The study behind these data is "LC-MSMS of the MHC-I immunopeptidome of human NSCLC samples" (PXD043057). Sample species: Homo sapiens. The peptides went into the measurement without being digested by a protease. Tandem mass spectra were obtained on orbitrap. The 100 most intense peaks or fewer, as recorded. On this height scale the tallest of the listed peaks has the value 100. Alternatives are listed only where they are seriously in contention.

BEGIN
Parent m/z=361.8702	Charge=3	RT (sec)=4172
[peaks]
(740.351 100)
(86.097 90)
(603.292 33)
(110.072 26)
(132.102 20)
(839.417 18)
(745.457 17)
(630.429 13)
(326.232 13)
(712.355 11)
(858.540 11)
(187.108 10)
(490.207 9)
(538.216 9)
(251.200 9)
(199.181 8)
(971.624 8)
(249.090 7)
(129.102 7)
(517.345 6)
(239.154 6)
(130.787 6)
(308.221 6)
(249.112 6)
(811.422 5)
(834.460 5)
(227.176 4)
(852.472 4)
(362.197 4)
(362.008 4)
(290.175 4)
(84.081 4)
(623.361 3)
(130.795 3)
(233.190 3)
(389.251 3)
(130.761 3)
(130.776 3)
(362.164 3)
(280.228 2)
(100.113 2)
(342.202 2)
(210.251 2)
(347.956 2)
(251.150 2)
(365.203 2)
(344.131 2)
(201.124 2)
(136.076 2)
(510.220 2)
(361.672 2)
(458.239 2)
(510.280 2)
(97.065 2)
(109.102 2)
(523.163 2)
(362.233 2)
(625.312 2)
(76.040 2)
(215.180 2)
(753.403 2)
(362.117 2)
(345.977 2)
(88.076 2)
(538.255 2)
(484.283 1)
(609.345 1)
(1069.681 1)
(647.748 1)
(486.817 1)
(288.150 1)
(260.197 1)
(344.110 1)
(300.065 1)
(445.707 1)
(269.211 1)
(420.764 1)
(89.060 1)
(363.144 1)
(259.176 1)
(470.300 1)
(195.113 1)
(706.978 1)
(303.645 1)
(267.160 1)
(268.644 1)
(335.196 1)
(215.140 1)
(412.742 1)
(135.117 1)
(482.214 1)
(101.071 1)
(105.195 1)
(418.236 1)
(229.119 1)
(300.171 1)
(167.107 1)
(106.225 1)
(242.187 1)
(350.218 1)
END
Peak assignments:
132.10 y(1)
288.15 b(2)
490.21 b(4)
603.29 b(5)
740.35 b(6)
839.42 b(7)
712.36 a(6)
811.42 a(7)
201.12 internal DL-28
229.12 internal DL
251.15 internal LH
350.22 internal LHV
86.10 immonium L/I
110.07 immonium H
Best hit: RMSDLHVLL [0.99]
Elemental formula: C47H82N14O13S | Precursor mass error: -1.7 ppm | Backbone bonds with an ion: 6 of 8 | From protein: Factor VII-activating protease (HABP2, Q14520) | Organism: Homo sapiens | Neutral mass: 1082.589 Da | Residues the ladder does not order: R1-M2, S3-D4
Probably mixed in: ILLDIKTRL (3+, m/z 362.24): b(2) 227.18, y(3) 389.25, y(4) 517.35, y(5) 630.43, y(6) 745.46, y(7) 858.54, y(8) 971.62